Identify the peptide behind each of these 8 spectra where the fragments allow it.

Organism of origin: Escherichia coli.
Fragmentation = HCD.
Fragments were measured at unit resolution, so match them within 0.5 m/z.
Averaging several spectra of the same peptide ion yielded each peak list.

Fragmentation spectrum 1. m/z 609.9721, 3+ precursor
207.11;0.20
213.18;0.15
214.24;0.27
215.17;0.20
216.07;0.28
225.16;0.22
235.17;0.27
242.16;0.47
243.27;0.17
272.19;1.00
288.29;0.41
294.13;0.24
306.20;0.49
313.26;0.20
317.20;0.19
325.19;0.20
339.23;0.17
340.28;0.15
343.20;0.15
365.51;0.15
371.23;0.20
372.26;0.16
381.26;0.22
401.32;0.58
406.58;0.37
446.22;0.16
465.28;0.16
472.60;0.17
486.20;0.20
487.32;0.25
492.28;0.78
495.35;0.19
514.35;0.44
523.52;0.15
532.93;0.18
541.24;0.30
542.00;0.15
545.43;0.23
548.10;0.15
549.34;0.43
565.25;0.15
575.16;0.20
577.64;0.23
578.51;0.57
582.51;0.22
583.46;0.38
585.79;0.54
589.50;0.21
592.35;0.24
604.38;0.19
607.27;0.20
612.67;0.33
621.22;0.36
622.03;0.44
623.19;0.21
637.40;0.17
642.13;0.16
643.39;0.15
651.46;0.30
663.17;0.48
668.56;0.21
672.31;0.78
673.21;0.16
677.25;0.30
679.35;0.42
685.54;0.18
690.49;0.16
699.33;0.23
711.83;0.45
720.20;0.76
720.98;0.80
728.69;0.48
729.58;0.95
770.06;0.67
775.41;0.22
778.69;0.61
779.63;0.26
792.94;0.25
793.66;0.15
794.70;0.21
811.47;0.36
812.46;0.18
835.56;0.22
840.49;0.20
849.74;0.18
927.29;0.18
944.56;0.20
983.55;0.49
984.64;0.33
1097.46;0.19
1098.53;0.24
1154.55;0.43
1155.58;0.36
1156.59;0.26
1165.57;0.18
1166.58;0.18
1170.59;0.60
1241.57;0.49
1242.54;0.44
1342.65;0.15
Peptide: SAIVNTSGN(+0.98)GDC(+57.02)HIILR
Chance of being right: 70%
Also possible: SAIVN(+0.98)TSGNGDC(+57.02)HIILR (confidence 25%)
The fragments leave the site open.
Fragment matches for the leading candidate: b3 = 272.19, y13++ = 729.58, y8++ = 492.28, y12++ = 672.31, y3 = 401.32, y10++ = 578.51, y8 = 983.55, y4 = 514.35, y11++ = 622.03, y2 = 288.29, y6 = 811.47, y8 isotope = 984.64, y5 = 651.46, y9 = 1098.53, y15++ = 835.56, b12++ = 589.50, b4 = 371.23, y6 isotope = 812.46

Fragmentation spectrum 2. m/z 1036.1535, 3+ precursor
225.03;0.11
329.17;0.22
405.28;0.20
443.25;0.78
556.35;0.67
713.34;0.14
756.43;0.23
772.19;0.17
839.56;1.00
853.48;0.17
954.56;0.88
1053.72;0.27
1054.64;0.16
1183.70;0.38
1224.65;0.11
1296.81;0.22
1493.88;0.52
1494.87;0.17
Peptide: SHWSEQQQNNDN(+0.98)GSPTLEVDALVLNPGR
Chance of being right: 65%
Also possible: SHWSEQQQNN(+0.98)DNGSPTLEVDALVLNPGR (confidence 10%); SHWSEQQQN(+0.98)NDNGSPTLEVDALVLNPGR (confidence 10%)
The fragments leave the site open.
Fragment matches for the leading candidate: y8 = 839.56, y9 = 954.56, y4 = 443.25, y5 = 556.35, y14 = 1493.88, y10 = 1053.72, y3 = 329.17, y14 isotope = 1494.87, y10 isotope = 1054.64, b2 = 225.03

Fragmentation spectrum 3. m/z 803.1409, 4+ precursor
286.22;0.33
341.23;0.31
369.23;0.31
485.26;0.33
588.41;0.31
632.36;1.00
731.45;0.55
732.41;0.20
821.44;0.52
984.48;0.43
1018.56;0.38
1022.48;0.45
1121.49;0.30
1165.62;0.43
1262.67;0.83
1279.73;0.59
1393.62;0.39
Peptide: VAVVGAM(+15.99)SGPVAQYGDQEFTGAEQAVADINAK
Chance of being right: 60%
Fragment matches: b8 = 731.45, b13-H2O = 1165.62, b11 = 984.48, b4 = 369.23, b8 isotope = 732.41

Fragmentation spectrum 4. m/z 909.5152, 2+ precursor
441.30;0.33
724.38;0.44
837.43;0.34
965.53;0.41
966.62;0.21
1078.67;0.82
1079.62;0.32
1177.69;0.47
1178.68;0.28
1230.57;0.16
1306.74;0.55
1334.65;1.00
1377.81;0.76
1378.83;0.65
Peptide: VNQVAEVLQLAHLLDR
Chance of being right: 90%
Modifications: none | Cleavages seen: 7 of 15
Fragment matches: y9 = 1078.67, y12 = 1377.81, y12 isotope = 1378.83, y11 = 1306.74, y10 = 1177.69, y6 = 724.38, y8 = 965.53, y7 = 837.43, b4 = 441.30, y9 isotope = 1079.62, y10 isotope = 1178.68, y8 isotope = 966.62

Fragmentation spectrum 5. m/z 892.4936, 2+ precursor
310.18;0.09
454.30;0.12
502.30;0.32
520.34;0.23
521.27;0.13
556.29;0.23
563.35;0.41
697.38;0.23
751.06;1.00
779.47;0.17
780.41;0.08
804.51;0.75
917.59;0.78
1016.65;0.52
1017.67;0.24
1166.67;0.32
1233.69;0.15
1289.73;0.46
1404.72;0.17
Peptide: VIAPNGSEVLVAASTVEK
Chance of being right: 90%
Modifications: none | Cleavages seen: 6 of 17
Fragment matches: y15++ = 751.06, y9 = 917.59, y8 = 804.51, y10 = 1016.65, y13 = 1289.73, y5 = 563.35, y10 isotope = 1017.67

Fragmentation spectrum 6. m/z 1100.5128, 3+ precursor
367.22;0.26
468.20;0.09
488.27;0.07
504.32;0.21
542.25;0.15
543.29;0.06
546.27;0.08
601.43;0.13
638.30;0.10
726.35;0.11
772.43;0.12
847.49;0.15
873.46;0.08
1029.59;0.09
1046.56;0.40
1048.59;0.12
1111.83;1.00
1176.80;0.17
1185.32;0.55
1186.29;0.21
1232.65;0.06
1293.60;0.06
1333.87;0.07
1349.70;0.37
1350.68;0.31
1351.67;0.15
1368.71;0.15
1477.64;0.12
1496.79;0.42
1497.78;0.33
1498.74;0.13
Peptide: SNNTEPTWFPDSQN(+0.98)LAFTSDQAGRPQVYK
Chance of being right: 60%
Also possible: SN(+0.98)NTEPTWFPDSQNLAFTSDQAGRPQVYK (confidence 15%); SNN(+0.98)TEPTWFPDSQNLAFTSDQAGRPQVYK (confidence 15%)
The fragments leave the site open.
Fragment matches for the leading candidate: y20++ = 1111.83, y21++ = 1185.32, y13 = 1496.79, y9 = 1046.56, y12 = 1349.70, y13 isotope = 1497.78, y12 isotope = 1350.68, y21-H2O++ = 1176.80, y24-H2O++ = 1368.71, y7 = 847.49, y6-H2O = 772.43, b7-H2O = 726.35, y9-NH3 = 1029.59, b5 = 546.27, b24++ = 1333.87

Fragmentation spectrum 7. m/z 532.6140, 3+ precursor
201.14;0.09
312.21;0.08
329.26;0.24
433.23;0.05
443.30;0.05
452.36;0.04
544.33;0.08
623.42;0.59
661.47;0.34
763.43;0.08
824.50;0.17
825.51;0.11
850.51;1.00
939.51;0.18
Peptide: TINSQLDYSLNSLK
Chance of being right: 90%
Modifications: none | Cleavages seen: 5 of 13
Fragment matches: y6 = 661.47, b3 = 329.26, y8 = 939.51, y7 = 824.50, y7 isotope = 825.51, b5 = 544.33, b3-NH3 = 312.21, y4-H2O = 443.30

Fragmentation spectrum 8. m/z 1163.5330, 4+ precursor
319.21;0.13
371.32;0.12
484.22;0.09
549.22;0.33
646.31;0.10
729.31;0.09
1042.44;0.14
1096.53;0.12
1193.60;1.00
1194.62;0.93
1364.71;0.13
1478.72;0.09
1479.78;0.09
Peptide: SQSDC(+57.02)SVNYGLNEYANNIIWAIGDAC(+57.02)EENGLPHPTVITESGR
Chance of being right: 60%
Fragment matches: y11 = 1193.60, y11 isotope = 1194.62, y5 = 549.22, y3 = 319.21, y10 = 1096.53, y40+++ = 1479.78